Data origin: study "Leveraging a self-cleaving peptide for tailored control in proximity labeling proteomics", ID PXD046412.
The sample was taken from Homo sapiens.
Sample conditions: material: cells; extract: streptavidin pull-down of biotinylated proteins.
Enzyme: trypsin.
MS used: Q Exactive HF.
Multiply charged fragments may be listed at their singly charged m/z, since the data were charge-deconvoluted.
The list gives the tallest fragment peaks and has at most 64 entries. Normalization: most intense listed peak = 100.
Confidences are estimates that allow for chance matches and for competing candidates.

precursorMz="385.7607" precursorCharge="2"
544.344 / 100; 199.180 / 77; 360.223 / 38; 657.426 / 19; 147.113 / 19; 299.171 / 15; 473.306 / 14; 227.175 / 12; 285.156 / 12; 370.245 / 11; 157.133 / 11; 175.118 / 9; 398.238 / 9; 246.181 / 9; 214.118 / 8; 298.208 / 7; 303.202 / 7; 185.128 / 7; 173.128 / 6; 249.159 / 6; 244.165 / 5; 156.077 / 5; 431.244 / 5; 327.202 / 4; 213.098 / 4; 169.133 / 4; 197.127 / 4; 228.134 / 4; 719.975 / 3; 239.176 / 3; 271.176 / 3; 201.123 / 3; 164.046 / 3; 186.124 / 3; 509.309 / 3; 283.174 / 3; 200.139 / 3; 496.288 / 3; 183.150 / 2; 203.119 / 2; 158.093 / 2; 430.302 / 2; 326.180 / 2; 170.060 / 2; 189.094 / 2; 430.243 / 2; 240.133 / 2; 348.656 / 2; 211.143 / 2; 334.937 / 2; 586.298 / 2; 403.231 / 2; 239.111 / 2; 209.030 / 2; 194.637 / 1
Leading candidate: LIAIGGVK
Probability correct: 0.99
Also possible: n/a
Modified residues: none
Precursor mass error: +0.9 ppm
Bonds covered: 7 of 7
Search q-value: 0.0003
From protein: PDZ domain-containing protein 8 (PDZD8, Q8NEN9)
Species: Homo sapiens
Neutral mass: 769.507 Da
Peak labels: 147.113 y1; 157.133 IA-CO internal; 185.128 IA internal; 199.180 a2; 214.118 GGV internal; 227.175 b2; 228.134 IGG internal; 246.181 y2; 298.208 b3; 299.171 AIGG internal; 303.202 y3; 327.202 IGGV internal; 360.223 y4; 473.306 y5; 544.344 y6; 657.426 y7